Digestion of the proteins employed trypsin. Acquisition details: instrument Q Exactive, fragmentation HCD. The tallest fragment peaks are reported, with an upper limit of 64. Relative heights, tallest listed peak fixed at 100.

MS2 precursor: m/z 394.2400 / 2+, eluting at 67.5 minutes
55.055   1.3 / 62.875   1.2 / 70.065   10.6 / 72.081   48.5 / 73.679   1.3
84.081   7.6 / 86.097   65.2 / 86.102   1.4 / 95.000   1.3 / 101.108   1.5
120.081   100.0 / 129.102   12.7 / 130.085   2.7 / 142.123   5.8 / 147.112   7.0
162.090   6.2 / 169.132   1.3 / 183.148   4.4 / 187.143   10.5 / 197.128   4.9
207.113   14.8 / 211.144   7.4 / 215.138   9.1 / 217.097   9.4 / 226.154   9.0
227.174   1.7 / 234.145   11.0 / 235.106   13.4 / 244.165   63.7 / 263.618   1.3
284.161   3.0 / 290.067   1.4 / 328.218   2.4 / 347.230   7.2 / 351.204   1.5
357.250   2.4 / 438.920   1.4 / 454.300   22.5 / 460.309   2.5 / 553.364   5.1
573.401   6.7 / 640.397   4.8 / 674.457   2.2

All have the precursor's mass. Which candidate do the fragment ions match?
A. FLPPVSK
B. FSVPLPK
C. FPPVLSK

The answer is B. A count of matched b and y ions gives 3 for A, 7 for B and 4 for C.

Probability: 0.99
Assignments: 147.11 y1, 244.17 y2, 357.25 y3, 454.30 y4, 553.36 y5, 640.40 y6, 235.11 b2, 129.10 y1-18, 130.09 y1-17, 226.15 y2-18, 217.10 b2-18, 207.11 a2, 169.13 int. VP-28, 183.15 int. PL-28, 197.13 int. VP, 211.14 int. PL, 284.16 int. SVP, 70.07 imm P, 72.08 imm V, 84.08 imm K-17, 86.10 imm L/I, 101.11 imm K, 120.08 imm F